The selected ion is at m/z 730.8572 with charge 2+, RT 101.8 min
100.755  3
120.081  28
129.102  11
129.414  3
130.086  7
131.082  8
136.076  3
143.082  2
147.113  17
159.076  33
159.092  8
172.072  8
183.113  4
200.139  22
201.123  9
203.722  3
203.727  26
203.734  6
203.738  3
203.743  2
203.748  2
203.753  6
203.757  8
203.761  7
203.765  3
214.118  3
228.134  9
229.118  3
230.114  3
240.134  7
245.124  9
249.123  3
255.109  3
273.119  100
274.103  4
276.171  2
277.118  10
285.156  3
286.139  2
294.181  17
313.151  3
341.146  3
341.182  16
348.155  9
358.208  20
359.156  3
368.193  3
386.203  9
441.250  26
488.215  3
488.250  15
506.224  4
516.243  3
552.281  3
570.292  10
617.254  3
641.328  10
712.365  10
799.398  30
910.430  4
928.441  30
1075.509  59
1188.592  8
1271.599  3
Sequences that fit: {"TGNIFESAAEFFK": "very strong"}
Chemical formula: C68H97N15O21 | Theoretical neutral mass: 1459.6983 Da | Mass error: +1.0 ppm | Bond coverage: 11 of 12 | Precursor neutral mass: 1459.700 Da
Peak assignments: imm(F) (120.081), y1-H2O (129.102), y1-NH3 (130.086), a2 (131.082), AA internal (143.082), y1 (147.113), b2 (159.076), GN internal (172.072), NI-CO internal (200.139), NI internal (228.134), SAA internal (230.114), a3 (245.124), FE-CO internal (249.123), b3-H2O (255.109), b3 (273.119), y2-H2O (276.171), FE internal (277.118), GNI internal (285.156), y2 (294.181), AEF internal (348.155), a4 (358.208), ESAA internal (359.156), b4-H2O (368.193), b4 (386.203), y3 (441.250), b5-NH3 (516.243), y4-H2O (552.281), y4 (570.292), y5 (641.328), y6 (712.365), y7 (799.398), y8-H2O (910.430), y8 (928.441), y9 (1075.509), y10 (1188.592)

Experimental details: Peptides were generated by digestion with trypsin. The peptides were measured on Q Exactive.